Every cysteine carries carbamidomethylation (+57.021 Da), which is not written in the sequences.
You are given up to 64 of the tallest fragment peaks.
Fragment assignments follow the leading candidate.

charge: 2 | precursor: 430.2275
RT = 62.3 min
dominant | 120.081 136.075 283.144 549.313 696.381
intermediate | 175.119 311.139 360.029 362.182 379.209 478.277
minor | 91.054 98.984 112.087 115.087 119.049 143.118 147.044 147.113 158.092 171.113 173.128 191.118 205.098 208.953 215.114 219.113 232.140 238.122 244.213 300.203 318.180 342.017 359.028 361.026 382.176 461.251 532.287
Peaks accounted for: 112.087 immonium R-NH3; 120.081 immonium F; 136.075 immonium Y; 143.118 internal AV-CO; 158.092 y1-NH3; 171.113 internal AV; 175.119 y1; 191.118 internal FA-CO; 205.098 internal FG; 215.114 y2-NH3; 219.113 internal FA; 232.140 y2; 283.144 a2; 311.139 b2; 318.180 internal FAV; 362.182 y3-NH3; 379.209 y3; 382.176 b3; 461.251 y4-NH3; 478.277 y4; 532.287 y5-NH3; 549.313 y5; 696.381 y6
Leading candidate: YFAVFGR (secure)
Formula: C43H58N10O9
Calculated mass: 858.4388 Da
Bonds covered: 6 of 6
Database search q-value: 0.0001
Protein match: Enhancer binding protein 2 (EBP2), putative (EHI_056380, C4M6Y8)
Protein positions: 21-27
Organism: Entamoeba histolytica
Residues the ladder does not order: none

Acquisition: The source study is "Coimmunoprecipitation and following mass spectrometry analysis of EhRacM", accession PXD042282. The sample material stems from Entamoeba histolytica HM-1:IMSS. Sample conditions: strain: HM-1:IMSS; material: trophozoites; genotype: empty vector (pEhEx-HA mock); treatment: DSP crosslinking; medium: BIS medium; extract: anti-HA co-immunoprecipitation eluate. Enzyme: trypsin. Instrument used: Orbitrap Fusion Lumos.